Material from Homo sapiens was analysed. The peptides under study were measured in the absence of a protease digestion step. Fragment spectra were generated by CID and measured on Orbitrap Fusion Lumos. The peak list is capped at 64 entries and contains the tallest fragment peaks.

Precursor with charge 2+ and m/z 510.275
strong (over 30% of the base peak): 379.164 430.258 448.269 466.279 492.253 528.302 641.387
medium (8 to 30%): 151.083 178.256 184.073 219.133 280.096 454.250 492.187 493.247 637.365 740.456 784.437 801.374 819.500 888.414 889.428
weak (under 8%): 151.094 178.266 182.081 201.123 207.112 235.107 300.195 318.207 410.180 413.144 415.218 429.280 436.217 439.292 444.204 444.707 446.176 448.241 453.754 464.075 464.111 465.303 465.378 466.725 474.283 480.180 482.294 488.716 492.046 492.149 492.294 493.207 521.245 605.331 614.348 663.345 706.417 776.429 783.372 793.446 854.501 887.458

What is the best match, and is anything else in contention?
TALEIIVNM(ox) (very strong)

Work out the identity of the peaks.
379.164 = y3 | 492.253 = y4 | 641.387 = b6 | 528.302 = b5 | 740.456 = b7 | 280.096 = y2 | 415.218 = b4 | 605.331 = y5 | 854.501 = b8

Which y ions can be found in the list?
y2, y3, y4 and y5.

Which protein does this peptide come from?
HEAT repeat-containing protein 3 (HEATR3, Q7Z4Q2), residues 365 to 373.

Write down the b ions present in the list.
b4, b5, b6, b7 and b8.